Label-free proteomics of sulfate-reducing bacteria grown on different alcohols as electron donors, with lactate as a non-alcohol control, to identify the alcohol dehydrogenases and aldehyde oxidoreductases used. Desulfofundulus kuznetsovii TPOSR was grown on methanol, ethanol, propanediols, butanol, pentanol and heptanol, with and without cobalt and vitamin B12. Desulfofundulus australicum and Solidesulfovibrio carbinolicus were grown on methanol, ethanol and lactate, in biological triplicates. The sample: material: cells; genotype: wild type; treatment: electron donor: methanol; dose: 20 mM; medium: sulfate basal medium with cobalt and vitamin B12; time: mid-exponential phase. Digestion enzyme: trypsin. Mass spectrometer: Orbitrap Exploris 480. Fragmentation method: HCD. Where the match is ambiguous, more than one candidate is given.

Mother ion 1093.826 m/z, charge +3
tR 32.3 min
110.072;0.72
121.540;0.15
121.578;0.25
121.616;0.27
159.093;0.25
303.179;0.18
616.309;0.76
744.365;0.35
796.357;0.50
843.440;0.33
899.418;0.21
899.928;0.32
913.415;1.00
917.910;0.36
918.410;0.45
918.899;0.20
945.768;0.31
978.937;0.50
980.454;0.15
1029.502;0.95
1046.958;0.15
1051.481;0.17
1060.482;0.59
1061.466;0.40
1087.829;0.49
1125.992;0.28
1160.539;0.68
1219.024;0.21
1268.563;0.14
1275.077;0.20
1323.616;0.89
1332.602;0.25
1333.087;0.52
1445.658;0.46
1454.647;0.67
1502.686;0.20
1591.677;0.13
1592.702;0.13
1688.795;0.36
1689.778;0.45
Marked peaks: 913.415 [b16 2+], 1029.502 [y10], 1323.616 [y12], 616.309 [y6], 110.072 [immonium H], 1160.539 [y11], 1454.647 [y13], 1060.482 [b18 2+], 978.937 [b17 2+], 796.357 [y14 2+], 1087.829 [precursor-H2O 3+], 1445.658 [b13], 918.410 [y16 2+ M+1], 1061.466 [y19 2+], 917.910 [y16 2+], 744.365 [y7], 843.440 [y8], 1125.992 [b19 2+], 1332.602 [b23 2+], 159.093 [immonium W], 1219.024 [b21 2+], 1502.686 [b14], 303.179 [y3], 1268.563 [b22 2+]
Peptide candidates:
  ETVDMRPVETTADGWHMYMGEVQPSEAGR: probable, 90%
Elemental formula: C138H211N39O48S3; Monoisotopic mass: 3278.4431 Da; Intensity explained: 74%; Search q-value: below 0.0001; Source protein: Alpha-glucan phosphorylase (C3Y92_19675, A0A4P6HPV6); Stretches of unproven order: E1-T10, T11-D13, G20-E21, P24-E26, A27-R29